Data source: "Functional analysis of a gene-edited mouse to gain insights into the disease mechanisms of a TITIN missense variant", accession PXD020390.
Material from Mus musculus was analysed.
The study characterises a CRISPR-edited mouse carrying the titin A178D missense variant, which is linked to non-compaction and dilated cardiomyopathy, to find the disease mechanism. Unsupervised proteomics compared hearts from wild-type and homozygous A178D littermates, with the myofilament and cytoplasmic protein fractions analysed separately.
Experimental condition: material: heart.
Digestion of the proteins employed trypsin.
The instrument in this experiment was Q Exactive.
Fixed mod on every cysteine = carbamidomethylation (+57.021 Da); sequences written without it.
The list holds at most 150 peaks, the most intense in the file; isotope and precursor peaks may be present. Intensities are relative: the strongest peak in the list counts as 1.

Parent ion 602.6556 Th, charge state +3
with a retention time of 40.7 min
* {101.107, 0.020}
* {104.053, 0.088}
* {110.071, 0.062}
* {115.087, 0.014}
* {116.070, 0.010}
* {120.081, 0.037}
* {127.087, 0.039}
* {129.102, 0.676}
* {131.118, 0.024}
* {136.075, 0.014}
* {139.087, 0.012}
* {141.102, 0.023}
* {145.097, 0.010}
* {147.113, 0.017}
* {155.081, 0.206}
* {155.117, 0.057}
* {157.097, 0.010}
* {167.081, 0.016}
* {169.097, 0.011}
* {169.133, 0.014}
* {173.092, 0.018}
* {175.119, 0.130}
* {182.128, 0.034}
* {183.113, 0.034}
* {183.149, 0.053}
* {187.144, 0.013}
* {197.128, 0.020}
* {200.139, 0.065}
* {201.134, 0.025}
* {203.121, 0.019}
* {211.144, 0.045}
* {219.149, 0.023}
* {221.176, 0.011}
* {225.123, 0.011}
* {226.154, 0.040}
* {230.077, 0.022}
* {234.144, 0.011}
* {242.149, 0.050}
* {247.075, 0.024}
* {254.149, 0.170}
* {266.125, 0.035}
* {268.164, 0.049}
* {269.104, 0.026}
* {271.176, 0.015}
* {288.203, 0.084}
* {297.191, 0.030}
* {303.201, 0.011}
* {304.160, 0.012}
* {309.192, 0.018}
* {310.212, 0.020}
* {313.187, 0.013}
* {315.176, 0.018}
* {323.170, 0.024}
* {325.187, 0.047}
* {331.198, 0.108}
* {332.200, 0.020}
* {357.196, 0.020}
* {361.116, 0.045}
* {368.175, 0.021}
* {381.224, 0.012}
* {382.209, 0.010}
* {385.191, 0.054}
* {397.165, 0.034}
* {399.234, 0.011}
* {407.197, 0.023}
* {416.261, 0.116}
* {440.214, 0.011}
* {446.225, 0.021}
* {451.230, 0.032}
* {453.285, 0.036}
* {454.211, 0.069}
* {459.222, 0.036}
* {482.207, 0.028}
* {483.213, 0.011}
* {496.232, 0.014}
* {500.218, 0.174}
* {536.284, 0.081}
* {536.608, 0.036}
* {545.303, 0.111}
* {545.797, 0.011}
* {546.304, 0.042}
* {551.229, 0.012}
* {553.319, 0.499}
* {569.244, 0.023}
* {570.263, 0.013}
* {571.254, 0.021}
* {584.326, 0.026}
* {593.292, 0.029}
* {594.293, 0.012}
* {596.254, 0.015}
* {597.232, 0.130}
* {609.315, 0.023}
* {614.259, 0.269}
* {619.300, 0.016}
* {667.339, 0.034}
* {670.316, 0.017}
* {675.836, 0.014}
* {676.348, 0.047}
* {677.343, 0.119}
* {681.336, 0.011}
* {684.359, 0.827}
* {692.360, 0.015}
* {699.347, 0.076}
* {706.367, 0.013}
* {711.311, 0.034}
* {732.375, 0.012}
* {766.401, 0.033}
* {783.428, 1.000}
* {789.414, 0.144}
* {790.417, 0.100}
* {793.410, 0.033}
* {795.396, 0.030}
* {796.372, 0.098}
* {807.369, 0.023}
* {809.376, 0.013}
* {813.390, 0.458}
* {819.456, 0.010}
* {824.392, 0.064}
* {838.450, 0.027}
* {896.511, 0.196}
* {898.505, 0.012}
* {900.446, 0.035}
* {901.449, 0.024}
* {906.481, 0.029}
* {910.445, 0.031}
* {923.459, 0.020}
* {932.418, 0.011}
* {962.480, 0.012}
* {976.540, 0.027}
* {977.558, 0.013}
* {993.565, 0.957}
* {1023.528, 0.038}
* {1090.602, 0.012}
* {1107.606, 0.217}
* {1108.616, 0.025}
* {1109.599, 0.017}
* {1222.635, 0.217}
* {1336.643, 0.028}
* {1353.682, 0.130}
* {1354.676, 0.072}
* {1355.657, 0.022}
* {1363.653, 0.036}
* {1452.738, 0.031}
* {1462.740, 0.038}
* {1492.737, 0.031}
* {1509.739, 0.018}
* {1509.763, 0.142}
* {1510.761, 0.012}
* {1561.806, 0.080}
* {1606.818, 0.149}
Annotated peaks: 175.12: y1 | 288.20: y2 | 416.26: y3 | 553.32: y4 | 684.36: y5 | 783.43: y6 | 896.51: y7 | 993.57: y8 | 1107.61: y9 | 1222.64: y10 | 1353.68: y11 | 677.34: y11++ | 1452.74: y12 | 1509.76: y13 | 1606.82: y14 | 200.14: b2 | 297.19: b3 | 453.29: b5 | 584.33: b6 | 699.35: b7 | 813.39: b8 | 407.20: b8++ | 910.45: b9 | 1023.53: b10 | 271.18: y2-NH3 | 399.23: y3-NH3 | 667.34: y5-NH3 | 766.40: y6-NH3 | 976.54: y8-NH3 | 545.80: y9-NH3++ | 1336.64: y11-NH3 | 1492.74: y13-NH3 | 182.13: b2-H2O | 183.11: b2-NH3 | 169.10: b4-NH3++ | 681.34: b7-H2O | 796.37: b8-NH3 | 101.11: a1 | 127.09: internal PG-CO | 129.10: internal GV-CO | 155.08: internal PG | 157.10: internal GV | 183.15: internal PL-CO | 211.14: internal PL | 230.08: internal DN | 242.15: internal QL | 247.08: internal MD | 254.15: internal PGV | 266.13: internal HQ | 269.10: internal MH | 310.21: internal PLV | 325.19: internal NPL | 361.12: internal MDN | 368.18: internal VMH | 385.19: internal PGVM | 397.17: internal MHQ | 440.21: internal DNPL | 496.23: internal VMHQ | 500.22: internal PGVMD | 614.26: internal PGVMDN | 706.37: internal PLVMHQ | 104.05: Imm-M | 110.07: Imm-H | 1108.62: y9 13C | 1354.68: y11 13C | 1510.76: y13 13C
Ranking:
1. KAPGVMDNPLVMHQLR | 0.99
Modified residues: none
Molecular formula: C78H132N24O21S2
Error: +0.5 ppm
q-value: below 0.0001
Source protein: Myosin-6 (Myh6, Q02566)
Measured neutral mass: 1804.945 Da